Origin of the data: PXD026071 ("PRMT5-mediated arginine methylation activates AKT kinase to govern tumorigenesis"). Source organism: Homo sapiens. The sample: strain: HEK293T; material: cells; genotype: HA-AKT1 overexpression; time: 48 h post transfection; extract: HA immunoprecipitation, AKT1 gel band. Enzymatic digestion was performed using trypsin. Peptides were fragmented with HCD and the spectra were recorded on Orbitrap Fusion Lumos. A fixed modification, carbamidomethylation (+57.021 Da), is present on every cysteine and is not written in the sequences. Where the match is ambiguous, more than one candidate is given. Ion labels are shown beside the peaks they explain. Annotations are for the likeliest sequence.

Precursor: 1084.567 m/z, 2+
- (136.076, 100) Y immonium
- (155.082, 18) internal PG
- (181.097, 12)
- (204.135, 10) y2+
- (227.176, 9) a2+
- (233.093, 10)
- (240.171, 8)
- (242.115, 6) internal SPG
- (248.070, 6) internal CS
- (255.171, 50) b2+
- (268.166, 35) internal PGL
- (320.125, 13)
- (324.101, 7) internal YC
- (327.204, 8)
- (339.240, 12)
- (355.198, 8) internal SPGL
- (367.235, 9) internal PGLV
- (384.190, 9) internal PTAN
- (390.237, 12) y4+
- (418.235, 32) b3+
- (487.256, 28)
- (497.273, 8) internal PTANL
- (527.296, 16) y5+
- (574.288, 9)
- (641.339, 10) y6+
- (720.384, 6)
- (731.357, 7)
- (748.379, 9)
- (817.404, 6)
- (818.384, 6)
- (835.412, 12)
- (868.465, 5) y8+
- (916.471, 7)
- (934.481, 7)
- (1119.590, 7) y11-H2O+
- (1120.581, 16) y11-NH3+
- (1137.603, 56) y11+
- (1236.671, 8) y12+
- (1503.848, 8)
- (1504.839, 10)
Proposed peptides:
1. (fo)-IIYCSPGLVPTANLNHSVGK, probability 85%
2. other, probability 15%
Mods: formylation on the N-terminus
Monoisotopic mass: 2167.1096 Da
Bonds covered: 9 of 19
Order not fixed by the main ion series: I1-I2, C4-L8, P10-A12, N13-L14, S17-V18, G19-K20